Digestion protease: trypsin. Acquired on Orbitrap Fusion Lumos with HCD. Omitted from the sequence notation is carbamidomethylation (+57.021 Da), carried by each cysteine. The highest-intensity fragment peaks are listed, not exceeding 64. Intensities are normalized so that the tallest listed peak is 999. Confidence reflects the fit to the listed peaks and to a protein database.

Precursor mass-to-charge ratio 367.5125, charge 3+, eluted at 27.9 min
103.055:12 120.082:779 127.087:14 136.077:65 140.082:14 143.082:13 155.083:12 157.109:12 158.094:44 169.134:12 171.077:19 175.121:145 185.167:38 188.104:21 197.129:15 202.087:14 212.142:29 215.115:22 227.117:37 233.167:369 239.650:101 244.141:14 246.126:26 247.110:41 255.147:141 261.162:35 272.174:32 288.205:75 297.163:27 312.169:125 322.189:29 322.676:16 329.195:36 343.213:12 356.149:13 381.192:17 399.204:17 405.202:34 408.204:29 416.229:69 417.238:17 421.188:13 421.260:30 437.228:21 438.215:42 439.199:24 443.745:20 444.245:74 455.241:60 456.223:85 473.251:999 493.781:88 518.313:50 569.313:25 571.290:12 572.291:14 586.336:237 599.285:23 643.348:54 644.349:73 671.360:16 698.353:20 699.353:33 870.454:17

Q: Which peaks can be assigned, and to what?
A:
175.12,y1
239.65,y3 2+
297.16,y4 2+
405.20,y6 2+
157.11,y1-H2O
158.09,y1-NH3
120.08,F immonium
136.08,Y immonium

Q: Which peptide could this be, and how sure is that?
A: QYTDDFRR
Assignment confidence: fairly confident, 85%
Other candidates: -

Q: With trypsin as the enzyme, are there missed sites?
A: After R7; 1 in total.

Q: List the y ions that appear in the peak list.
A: y1, y3, y4 and y6.

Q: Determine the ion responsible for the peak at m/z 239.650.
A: The identity of the m/z 239.650 peak is y3 2+: the last 3 residues (FRR), charge 2+.